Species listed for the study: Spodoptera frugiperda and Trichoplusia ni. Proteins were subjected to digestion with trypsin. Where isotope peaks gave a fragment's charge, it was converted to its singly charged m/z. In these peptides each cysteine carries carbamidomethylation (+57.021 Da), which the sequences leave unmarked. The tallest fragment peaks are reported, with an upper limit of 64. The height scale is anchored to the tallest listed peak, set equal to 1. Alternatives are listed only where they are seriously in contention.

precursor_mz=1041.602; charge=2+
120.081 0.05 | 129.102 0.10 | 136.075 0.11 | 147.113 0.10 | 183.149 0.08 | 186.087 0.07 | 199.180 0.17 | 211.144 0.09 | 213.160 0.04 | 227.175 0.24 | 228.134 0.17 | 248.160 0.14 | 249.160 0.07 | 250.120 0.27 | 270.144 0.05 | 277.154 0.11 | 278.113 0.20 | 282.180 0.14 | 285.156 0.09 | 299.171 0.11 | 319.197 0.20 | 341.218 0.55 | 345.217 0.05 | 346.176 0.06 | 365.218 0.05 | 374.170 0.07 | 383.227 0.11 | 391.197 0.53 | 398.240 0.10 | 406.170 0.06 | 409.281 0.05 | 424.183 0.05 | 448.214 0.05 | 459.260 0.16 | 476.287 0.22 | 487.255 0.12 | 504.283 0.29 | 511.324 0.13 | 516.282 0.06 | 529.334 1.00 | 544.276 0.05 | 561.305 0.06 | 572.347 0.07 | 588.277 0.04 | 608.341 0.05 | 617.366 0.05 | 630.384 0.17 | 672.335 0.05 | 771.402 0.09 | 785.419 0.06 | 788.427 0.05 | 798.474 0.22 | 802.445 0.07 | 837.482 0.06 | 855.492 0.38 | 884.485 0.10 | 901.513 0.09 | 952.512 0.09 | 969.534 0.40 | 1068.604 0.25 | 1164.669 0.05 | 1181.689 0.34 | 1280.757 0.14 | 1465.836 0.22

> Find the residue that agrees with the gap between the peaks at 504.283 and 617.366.
The step is 113.083; leucine or isoleucine (L/I) has residue mass 113.084 and matches it.

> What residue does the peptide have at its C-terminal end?
The residue is lysine (K).

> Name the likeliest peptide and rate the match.
ILNYLGQVLVNGPATPLATK (near certain)

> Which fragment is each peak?
m/z 129.102: y1-H2O
m/z 136.075: Imm-Y
m/z 147.113: y1
m/z 183.149: int. PL-CO
m/z 186.087: int. GQ
m/z 199.180: a2
m/z 211.144: int. PL
m/z 213.160: int. VL
m/z 227.175: b2
m/z 228.134: int. LN
m/z 248.160: y2
m/z 249.160: int. YL-CO
m/z 250.120: int. NY-CO
m/z 270.144: int. PAT
m/z 277.154: int. YL
m/z 278.113: int. NY
m/z 282.180: int. PLA
m/z 285.156: int. GQV
m/z 299.171: int. LGQ
m/z 319.197: y3
m/z 341.218: b3
m/z 383.227: int. ATPL
m/z 391.197: int. LNY
m/z 398.240: int. LGQV
m/z 476.287: a4
m/z 487.255: b4-NH3
m/z 504.283: b4
m/z 511.324: y5-H2O
m/z 529.334: y5
m/z 617.366: b5
m/z 630.384: y6
m/z 785.419: b7-NH3
m/z 798.474: y8
m/z 802.445: b7
m/z 837.482: y9-H2O
m/z 855.492: y9
m/z 884.485: b8-NH3
m/z 901.513: b8
m/z 952.512: y10-NH3
m/z 969.534: y10
m/z 1068.604: y11
m/z 1164.669: y12-NH3
m/z 1181.689: y12
m/z 1280.757: y13
m/z 1465.836: y15

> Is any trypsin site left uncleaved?
None present.

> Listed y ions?
y1, y2, y3, y5, y6, y8, y9, y10, y11, y12, y13 and y15.